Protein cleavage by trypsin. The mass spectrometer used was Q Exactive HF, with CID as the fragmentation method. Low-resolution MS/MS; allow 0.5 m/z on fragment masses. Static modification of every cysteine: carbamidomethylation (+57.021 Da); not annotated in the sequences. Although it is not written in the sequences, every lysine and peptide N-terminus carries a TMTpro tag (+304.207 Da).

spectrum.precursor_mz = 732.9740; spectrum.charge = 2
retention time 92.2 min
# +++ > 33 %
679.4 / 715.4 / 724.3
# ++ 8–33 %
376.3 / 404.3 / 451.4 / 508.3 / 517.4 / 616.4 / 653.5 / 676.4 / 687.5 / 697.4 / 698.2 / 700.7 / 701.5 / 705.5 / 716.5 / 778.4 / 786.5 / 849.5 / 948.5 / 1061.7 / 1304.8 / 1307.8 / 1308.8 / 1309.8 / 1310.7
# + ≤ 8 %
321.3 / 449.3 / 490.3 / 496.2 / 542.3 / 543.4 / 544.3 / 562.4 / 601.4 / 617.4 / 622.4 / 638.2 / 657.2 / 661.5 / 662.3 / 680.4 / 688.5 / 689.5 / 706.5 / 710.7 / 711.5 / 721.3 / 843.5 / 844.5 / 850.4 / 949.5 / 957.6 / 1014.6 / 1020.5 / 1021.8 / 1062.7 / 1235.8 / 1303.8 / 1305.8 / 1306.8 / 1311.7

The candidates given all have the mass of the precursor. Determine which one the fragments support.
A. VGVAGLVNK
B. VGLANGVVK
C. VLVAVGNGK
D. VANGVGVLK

The answer is C. The number of matched b and y ions is 5 for A, 5 for B, 16 for C and 5 for D.

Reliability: secure
Annotation: parent-H2O^2+ at 724.3, y(4) at 679.4, y(6) at 849.5, b(3) at 616.4, b(4) at 687.5, y(8) at 1061.7, b(5) at 786.5, b(2) at 517.4, b(1) at 404.3, y(5) at 778.4, y(7) at 948.5, y(2) at 508.3, y(1) at 451.4, a(1) at 376.3, b(6) at 843.5, y(3) at 622.4, y(4) M+1 at 680.4, b(7) at 957.6, y(4)-NH3 at 662.3, y(2)-H2O at 490.3, b(4) M+1 at 688.5, b(8) at 1014.6, b(6) M+1 at 844.5, y(6) M+1 at 850.4, b(3) M+1 at 617.4, y(8) M+1 at 1062.7, y(7) M+1 at 949.5